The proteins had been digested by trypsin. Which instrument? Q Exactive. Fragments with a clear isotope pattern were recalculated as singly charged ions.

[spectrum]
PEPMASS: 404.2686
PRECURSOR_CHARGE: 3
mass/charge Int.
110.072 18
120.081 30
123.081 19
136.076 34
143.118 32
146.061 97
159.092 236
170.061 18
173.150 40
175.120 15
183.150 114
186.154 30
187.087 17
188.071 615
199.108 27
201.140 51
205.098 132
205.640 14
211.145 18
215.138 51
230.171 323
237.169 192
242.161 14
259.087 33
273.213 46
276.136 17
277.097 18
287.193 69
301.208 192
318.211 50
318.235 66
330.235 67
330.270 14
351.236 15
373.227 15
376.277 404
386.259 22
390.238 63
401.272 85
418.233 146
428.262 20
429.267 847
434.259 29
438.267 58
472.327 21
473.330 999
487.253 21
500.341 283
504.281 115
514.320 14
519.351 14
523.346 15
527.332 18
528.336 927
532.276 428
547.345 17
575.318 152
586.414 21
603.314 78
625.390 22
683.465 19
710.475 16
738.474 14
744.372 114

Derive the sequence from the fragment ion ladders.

The uncharged mass of the precursor at m/z 404.2686 (3+) is 1209.784 Da.

y ions in order from the C-terminus, measured from water plus a proton (19.018):
y1 376.277: +357.259 = K(+229.16)
y2 473.330: +97.053 = P
y3 586.414: +113.084 = L/I
y4 683.465: +97.051 = P
MH+ exceeds the last y ion by 527.33, corresponding to a gap, not read here

Starting from a proton (1.007), the b series reads from the N-terminus:
b1 301.208: +300.201 = A with the terminal +229.16
b2 429.267: +128.059 = Q
b3 528.336: +99.069 = V
b4 625.390: +97.054 = P
b5 738.474: +113.084 = L/I
Between the last b ion and the whole peptide (MH+ - H2O): 454.31 = a gap consistent with K(+229.16) + P

Peptide matched to the spectrum: (+229.16)-AQVPLPK(+229.16), computed mass 1209.785 Da. Caveat: nothing in these steps tells L from I.

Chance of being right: 99%
What each peak is:
internal-PL-CO 183.150
internal-PL 211.145
intact tag 230.171
y2²⁺ 237.169
a1 273.213
b1 301.208
y1 376.277
a2 401.272
b2 429.267
y2 473.330
a3 500.341
b3 528.336
y3 586.414
b4 625.390
y4 683.465
a5 710.475
b5 738.474